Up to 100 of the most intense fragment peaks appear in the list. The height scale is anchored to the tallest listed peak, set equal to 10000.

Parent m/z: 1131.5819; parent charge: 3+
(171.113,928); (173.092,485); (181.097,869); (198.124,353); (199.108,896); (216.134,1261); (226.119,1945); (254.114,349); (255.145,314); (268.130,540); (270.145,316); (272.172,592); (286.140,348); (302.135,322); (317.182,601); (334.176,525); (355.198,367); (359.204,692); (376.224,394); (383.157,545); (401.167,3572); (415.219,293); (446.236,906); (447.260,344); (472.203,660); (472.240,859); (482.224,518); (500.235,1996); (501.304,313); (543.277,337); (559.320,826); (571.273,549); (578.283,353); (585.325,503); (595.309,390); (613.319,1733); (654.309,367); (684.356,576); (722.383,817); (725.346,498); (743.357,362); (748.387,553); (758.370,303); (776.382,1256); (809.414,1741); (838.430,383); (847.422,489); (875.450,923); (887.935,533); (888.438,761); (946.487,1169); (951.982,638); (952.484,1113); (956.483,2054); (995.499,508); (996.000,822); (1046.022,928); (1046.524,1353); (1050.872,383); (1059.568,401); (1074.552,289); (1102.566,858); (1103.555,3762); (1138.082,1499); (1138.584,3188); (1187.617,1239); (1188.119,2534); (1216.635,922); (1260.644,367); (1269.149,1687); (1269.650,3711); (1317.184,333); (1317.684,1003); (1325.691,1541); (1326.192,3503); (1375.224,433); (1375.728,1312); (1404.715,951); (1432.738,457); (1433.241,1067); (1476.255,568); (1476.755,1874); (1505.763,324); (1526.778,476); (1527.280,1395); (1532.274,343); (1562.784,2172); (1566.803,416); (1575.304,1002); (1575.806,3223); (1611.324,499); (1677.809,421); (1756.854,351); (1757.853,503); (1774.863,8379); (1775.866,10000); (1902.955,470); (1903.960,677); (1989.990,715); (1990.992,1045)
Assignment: ATAPTSDVLYVALTSKPDGTSTLFFSYLSSPR (very high, 99%)
Modified residues: none
Chemical formula: C154H238N36O50
Calculated monoisotopic mass: 3391.7188 Da
Precursor error: +1.5 ppm
Matched intensity: 88%
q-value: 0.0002
Neutral mass: 3391.724 Da
Fragment assignments: {"y2": 272.17, "y3": 359.20, "y4": 446.24, "y5": 559.32, "y6": 722.38, "y7": 809.41, "y8": 956.48, "y9": 1103.56, "y10": 1216.64, "y11": 1317.68, "y12": 1404.72, "y13": 1505.76, "y14": 1562.78, "y15": 1677.81, "y16": 1774.86, "y16²⁺": 887.94, "y17": 1902.96, "y17²⁺": 951.98, "y18": 1989.99, "y18²⁺": 995.50, "y19²⁺": 1046.02, "y20²⁺": 1102.57, "y21²⁺": 1138.08, "y22²⁺": 1187.62, "y23²⁺": 1269.15, "y24²⁺": 1325.69, "y25²⁺": 1375.22, "y26²⁺": 1432.74, "y27²⁺": 1476.26, "y28²⁺": 1526.78, "y29²⁺": 1575.30, "b2": 173.09, "b8": 743.36, "y2-NH3": 255.15, "y9-H2O²⁺": 543.28, "y16-H2O": 1756.85, "y23-NH3²⁺": 1260.64, "y24-NH3²⁺": 1317.18, "y29-NH3²⁺": 1566.80, "b3-H2O": 226.12, "b8-H2O": 725.35, "b9-H2O": 838.43, "a3": 216.13, "internal-VA": 171.11, "internal-PT-H2O": 181.10, "internal-PT": 199.11, "internal-PTS-H2O": 268.13, "internal-TAP": 270.15, "internal-PTS": 286.14, "internal-SDV": 302.14, "internal-TSK": 317.18, "internal-YVA": 334.18, "internal-VLY": 376.22, "internal-PTSD": 401.17, "internal-SDVL": 415.22, "internal-LYVA": 447.26, "internal-PTSDV": 500.24, "internal-PTSDVL": 613.32, "y16²⁺+i": 888.44, "y17²⁺+i": 952.48, "y18²⁺+i": 996.00, "y19²⁺+i": 1046.52, "y21²⁺+i": 1138.58, "y22²⁺+i": 1188.12, "y23²⁺+i": 1269.65, "y24²⁺+i": 1326.19, "y25²⁺+i": 1375.73, "y26²⁺+i": 1433.24, "y27²⁺+i": 1476.76, "y28²⁺+i": 1527.28, "y29²⁺+i": 1575.81, "y16-H2O+i": 1757.85, "y16+i": 1775.87, "y17+i": 1903.96, "y18+i": 1990.99}

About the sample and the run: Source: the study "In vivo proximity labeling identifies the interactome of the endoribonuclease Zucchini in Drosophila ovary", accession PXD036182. Sample species: Drosophila melanogaster. Conditions of this sample: material: ovary; extract: streptavidin-enriched biotinylated peptides. Protein digestion was performed with trypsin. Instrument = Orbitrap Eclipse; fragmentation = HCD.